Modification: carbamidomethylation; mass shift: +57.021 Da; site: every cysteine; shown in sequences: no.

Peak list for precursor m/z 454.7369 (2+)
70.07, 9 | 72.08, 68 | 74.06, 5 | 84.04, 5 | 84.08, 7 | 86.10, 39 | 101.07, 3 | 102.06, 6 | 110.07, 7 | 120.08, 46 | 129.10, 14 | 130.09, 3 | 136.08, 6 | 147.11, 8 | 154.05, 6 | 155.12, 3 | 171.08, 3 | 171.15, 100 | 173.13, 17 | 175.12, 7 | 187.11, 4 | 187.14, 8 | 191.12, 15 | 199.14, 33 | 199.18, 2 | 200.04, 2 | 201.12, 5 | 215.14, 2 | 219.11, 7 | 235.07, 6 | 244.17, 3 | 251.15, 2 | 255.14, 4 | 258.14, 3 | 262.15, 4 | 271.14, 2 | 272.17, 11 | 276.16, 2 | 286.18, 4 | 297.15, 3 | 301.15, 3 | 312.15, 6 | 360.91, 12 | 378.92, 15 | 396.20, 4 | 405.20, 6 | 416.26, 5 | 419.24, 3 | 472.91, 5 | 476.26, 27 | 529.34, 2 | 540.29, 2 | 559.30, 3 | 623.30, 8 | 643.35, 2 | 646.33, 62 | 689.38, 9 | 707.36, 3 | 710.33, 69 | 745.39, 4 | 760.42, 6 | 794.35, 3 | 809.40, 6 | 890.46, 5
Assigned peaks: {"y1 +R": 175.12, "y2 +P": 272.17, "y3 +F": 419.24, "y4 +G": 476.26, "y5 +M[Oxidation]": 623.30, "y5++": 312.15, "y6 +S": 710.33, "y7 +V": 809.40, "y7++": 405.20, "b2 +VV": 199.14, "b3 +S": 286.18, "y2-NH3": 255.14, "y5-CH4SO": 559.30, "y6-CH4SO": 646.33, "y7-CH4SO": 745.39, "y7-H2O++": 396.20, "a2": 171.15, "int VS": 187.11, "int SM[Oxidation]": 235.07, "P immonium": 70.07, "V immonium": 72.08, "F immonium": 120.08}
Suggested sequence: VVSM[Oxidation]GFPR
Estimated probability: 0.99
Modified residues: oxidation on M4; Formula: C40H65N11O11S; Theoretical neutral mass: 907.4586 Da; Intensity explained: 65%; Cleavages seen: 7 of 7; Measured neutral mass: 907.459 Da

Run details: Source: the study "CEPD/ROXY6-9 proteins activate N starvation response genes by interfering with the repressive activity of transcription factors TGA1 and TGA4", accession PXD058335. Taxonomy: Arabidopsis thaliana. The digest was prepared with trypsin. The mass spectrometer used for acquisition was Q Exactive HF. The software merged each recognised isotope cluster into one peak at charge 1.